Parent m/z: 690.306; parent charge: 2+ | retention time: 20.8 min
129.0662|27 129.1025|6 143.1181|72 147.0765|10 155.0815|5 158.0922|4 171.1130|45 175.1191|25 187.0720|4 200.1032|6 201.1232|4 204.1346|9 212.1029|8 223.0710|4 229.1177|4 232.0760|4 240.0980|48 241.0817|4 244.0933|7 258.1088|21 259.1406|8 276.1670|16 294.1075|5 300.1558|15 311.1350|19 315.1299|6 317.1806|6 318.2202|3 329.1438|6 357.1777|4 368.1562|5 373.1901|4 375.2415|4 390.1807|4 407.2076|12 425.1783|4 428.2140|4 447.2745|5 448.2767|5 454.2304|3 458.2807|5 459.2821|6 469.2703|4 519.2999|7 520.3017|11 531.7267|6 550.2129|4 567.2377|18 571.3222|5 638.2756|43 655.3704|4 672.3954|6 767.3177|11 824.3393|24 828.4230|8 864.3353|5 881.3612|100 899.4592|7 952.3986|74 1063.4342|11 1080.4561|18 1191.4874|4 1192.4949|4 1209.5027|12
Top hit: AVEQAGGEAC(cam)MTR
Reliability: firm
Could also be: none in contention
PTMs: carbamidomethylation on C10
Calculated monoisotopic mass: 1378.5969 Da
Intensity explained: 82%
Bond coverage: 11 of 12
Protein match: 3-deoxy-manno-octulosonate cytidylyltransferase (kdsB, B4ET34)
Organism: Proteus mirabilis
Precursor neutral mass: 1378.597 Da
Ions assigned: int. AG = 129.0662; a2 = 143.1181; y1-NH3 = 158.0922; b2 = 171.1130; y1 = 175.1191; int. GE = 187.0720; int. QA = 200.1032; int. VE-CO = 201.1232; int. VE = 229.1177; int. AC(cam) = 232.0760; int. EQ-H2O = 240.0980; int. GGE = 244.0933; int. EQ = 258.1088; y2-NH3 = 259.1406; y2 = 276.1670; b3 = 300.1558; int. EQA-H2O = 311.1350; int. AGGE = 315.1299; int. EQA = 329.1438; int. VEQ = 357.1777; y3-NH3 = 390.1807; y3 = 407.2076; b4 = 428.2140; y10-H2O^2 = 531.7267; y4-NH3 = 550.2129; y4 = 567.2377; y5 = 638.2756; y6 = 767.3177; y7 = 824.3393; y8-NH3 = 864.3353; y8 = 881.3612; y9 = 952.3986; y10-NH3 = 1063.4342; y10 = 1080.4561; y11-H2O = 1191.4874; y11-H2O isotope = 1192.4949; y11 = 1209.5027

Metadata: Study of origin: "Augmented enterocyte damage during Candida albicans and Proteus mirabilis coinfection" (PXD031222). The study's record names Candida albicans and Proteus mirabilis HI4320. Recorded for this sample: strain: HI4320; medium: KBM cell culture medium; treatment: none (unconditioned medium); time: 5 h. Digestion was done with trypsin. What were the spectra measured on? Q Exactive HF.